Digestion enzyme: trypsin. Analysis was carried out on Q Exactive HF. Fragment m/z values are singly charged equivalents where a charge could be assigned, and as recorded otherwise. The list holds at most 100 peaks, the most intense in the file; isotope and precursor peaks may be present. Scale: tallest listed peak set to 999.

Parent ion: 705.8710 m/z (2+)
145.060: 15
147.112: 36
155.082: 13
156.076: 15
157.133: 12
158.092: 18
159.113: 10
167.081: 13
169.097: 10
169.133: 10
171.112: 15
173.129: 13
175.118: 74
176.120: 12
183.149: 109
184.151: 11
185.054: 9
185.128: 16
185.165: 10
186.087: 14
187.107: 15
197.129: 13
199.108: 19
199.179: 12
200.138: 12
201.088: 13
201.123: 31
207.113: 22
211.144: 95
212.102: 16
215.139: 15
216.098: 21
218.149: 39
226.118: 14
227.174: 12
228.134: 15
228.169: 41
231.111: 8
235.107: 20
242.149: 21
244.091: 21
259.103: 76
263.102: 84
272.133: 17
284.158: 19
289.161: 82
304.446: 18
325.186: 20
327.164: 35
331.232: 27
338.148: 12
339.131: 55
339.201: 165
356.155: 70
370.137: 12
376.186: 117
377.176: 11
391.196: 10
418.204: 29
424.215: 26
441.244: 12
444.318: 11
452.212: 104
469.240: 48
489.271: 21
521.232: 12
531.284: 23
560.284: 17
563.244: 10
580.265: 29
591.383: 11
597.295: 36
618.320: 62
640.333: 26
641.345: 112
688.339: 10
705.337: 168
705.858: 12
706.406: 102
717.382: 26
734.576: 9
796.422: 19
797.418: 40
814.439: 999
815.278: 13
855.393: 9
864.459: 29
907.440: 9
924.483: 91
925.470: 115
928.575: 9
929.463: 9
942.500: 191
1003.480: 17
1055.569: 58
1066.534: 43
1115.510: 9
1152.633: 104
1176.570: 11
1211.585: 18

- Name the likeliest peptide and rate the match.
  SGNPLQPVSIENR
Match confidence: 99%

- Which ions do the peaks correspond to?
  - b_2, 145.060
- y_1-NH3, 158.092
- int. VS-CO, 159.113
- int. VS-H2O, 169.097
- int. PV-CO, 169.133
- int. SI-CO, 173.129
- y_1, 175.118
- y_1 isotope, 176.120
- int. PL-CO, 183.149
- int. PL-CO isotope, 184.151
- int. VS, 187.107
- int. PV, 197.129
- int. SI, 201.123
- int. PL, 211.144
- int. NP, 212.102
- int. EN-CO, 216.098
- int. QP, 226.118
- a_3, 231.111
- int. LQ, 242.149
- int. EN, 244.091
- b_3, 259.103
- y_2-NH3, 272.133
- int. PVS, 284.158
- y_2, 289.161
- int. NPL, 325.186
- b_4-H2O, 338.148
- b_4-NH3, 339.131
- int. PLQ, 339.201
- b_4, 356.155
- y_3, 418.204
- a_5, 441.244
- b_5-NH3, 452.212
- b_5, 469.240
- y_4, 531.284
- b_6-NH3, 580.265
- b_6, 597.295
- y_5, 618.320
- int. PVSIEN, 640.333
- y_6, 717.382
- y_7-H2O, 796.422
- y_7-NH3, 797.418
- y_7, 814.439
- y_8-H2O, 924.483
- y_8-NH3, 925.470
- y_8, 942.500
- y_9, 1055.569
- y_10, 1152.633

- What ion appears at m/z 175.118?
  It is y_1 at m/z 175.118: the last residue (R), charge 1+.

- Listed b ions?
  b2, b3, b4, b5 and b6.

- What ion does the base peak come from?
  The identity of the m/z 814.439 peak is y_7: the last 7 residues (PVSIENR), charge 1+.